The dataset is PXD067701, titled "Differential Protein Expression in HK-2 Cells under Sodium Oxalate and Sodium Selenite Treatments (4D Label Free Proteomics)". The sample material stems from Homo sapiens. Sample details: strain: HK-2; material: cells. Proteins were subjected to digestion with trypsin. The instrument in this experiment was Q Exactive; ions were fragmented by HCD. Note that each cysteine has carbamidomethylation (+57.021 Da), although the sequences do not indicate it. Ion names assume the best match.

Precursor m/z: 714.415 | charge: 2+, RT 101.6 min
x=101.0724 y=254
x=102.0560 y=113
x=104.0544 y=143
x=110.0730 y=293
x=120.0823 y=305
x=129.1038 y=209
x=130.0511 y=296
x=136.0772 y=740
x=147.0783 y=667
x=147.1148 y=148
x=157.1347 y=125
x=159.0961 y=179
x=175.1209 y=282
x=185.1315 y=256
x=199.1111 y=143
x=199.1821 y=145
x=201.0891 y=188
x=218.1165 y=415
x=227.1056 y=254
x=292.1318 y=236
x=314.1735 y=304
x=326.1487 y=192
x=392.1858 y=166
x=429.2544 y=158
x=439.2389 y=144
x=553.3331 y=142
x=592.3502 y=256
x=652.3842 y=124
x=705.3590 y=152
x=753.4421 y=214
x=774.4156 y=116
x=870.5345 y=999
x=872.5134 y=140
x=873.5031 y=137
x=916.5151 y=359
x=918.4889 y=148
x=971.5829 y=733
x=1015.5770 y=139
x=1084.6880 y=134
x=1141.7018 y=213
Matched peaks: 175.1209 y1; 870.5345 y7; 971.5829 y8; 326.1487 b5-H2O; 101.0724 a2; 104.0544 M immonium
Interpretation: AGGTGITPMLQLIR - 60%; alternatively something unlisted - 40%
Observed mass: 1426.815 Da